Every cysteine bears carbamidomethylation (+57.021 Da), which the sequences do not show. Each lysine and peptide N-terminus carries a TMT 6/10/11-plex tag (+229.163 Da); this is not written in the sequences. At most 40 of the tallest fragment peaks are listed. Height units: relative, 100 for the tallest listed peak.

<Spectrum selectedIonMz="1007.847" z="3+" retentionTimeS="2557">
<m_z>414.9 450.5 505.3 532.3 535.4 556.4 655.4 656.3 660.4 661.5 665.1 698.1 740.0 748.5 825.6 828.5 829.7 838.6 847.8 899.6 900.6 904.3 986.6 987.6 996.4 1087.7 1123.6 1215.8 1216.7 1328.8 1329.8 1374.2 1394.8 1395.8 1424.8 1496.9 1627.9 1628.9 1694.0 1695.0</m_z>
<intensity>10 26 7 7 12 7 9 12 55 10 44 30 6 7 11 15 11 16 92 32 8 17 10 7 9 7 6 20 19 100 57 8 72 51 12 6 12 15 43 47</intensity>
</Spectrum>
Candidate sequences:
#1 SSQQPAASTQLPTTPSSNPSGLNQHTR (high)
Chemical formula: C122[13C]4H206N39[15N]O46
Monoisotopic mass: 3020.5114 Da
Intensity explained: 91%
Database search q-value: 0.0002
Source protein: Peptide-N(4)-(N-acetyl-beta-glucosaminyl)asparagine amidase (NGLY1, Q96IV0)
Protein positions: 124-150
Order not shown by the fragments: S1-Q3, P5-A6, P12-T13, P15-S17, P19-S20, G21-L22, N23-R27
Annotated peaks: 414.9 [b6++], 450.5 [b7++], 505.3 [y9++], 532.3 [b3], 655.4 [y5], 660.4 [b4], 661.5 [b4 iso1], 665.1 [b11++], 698.1 [y13++], 748.5 [y14++], 825.6 [y7], 828.5 [b6], 838.6 [y16-H2O++], 847.8 [y16++], 899.6 [b7], 900.6 [b7 iso1], 904.3 [y17++], 986.6 [b8], 987.6 [b8 iso1], 1087.7 [b9], 1123.6 [y10], 1215.8 [b10], 1216.7 [b10 iso1], 1328.8 [b11], 1329.8 [b11 iso1], 1394.8 [y13], 1395.8 [y13 iso1], 1627.9 [b14], 1628.9 [b14 iso1], 1694.0 [y16], 1695.0 [y16 iso1]

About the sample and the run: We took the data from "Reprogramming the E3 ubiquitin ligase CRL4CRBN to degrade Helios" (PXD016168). Organism of origin: Homo sapiens. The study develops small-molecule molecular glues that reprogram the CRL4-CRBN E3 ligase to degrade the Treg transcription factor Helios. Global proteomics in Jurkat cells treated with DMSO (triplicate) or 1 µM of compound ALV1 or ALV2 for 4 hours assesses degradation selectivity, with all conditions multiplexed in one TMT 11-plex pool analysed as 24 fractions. Experimental condition: run type: fraction series; strain: Jurkat; material: cells; health: T-cell acute lymphoblastic leukemia cell line; time: 4 hours; tmt channels: vehicle (DMSO) x3, ALV1 1 µM, ALV2 1 µM; fraction: 18. Proteins were proteolysed with trypsin. Acquisition details: instrument Orbitrap Fusion Lumos, fragmentation CID. Low-resolution MS/MS; allow 0.5 m/z on fragment masses.